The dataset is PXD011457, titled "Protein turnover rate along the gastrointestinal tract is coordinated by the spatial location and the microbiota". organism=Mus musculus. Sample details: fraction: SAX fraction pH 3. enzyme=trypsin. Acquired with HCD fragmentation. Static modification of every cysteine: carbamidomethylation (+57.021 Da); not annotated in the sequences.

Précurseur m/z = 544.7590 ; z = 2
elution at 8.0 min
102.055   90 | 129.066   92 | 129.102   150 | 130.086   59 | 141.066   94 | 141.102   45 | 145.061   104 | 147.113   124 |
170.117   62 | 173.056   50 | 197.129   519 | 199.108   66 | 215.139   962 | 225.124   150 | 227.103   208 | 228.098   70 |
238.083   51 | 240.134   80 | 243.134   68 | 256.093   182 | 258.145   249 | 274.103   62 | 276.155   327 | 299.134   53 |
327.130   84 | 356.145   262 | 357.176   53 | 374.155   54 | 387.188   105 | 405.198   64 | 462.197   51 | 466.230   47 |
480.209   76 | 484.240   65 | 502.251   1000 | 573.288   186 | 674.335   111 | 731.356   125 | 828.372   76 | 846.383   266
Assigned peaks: 147.113 is y1 +K, 276.155 is y2 +E, 405.198 is y3 +E, 502.251 is y4 +P, 573.288 is y5 +A, 674.335 is y6 +T, 731.356 is y7 +G, 846.383 is y8 +N[+0.9840], 243.134 is b2 +EL, 129.102 is y1-H2O, 130.086 is y1-NH3, 258.145 is y2-H2O, 387.188 is y3-H2O, 484.240 is y4-H2O, 357.176 is y7-H2O(2+), 828.372 is y8-H2O, 225.124 is b2-H2O, 102.055 is a1, 215.139 is a2, 145.061 is int N[+0.9840]G-CO, 173.056 is int N[+0.9840]G, 199.108 is int PE-CO, 227.103 is int PE, 256.093 is int N[+0.9840]GT-H2O, 274.103 is int N[+0.9840]GT, 356.145 is int PEE
Sequences that fit: {"ELN[+0.9840]GTAPEEK": "almost certain"}
Modified residues: deamidation on N3; Intensity explained: 79%; Backbone bonds with an ion: 8 of 9; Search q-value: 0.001; From protein: Phospholipase A-2-activating protein (Plaa, P27612); Organism: Mus musculus; Neutral mass: 1087.503 Da; Order not shown by the fragments: E1-L2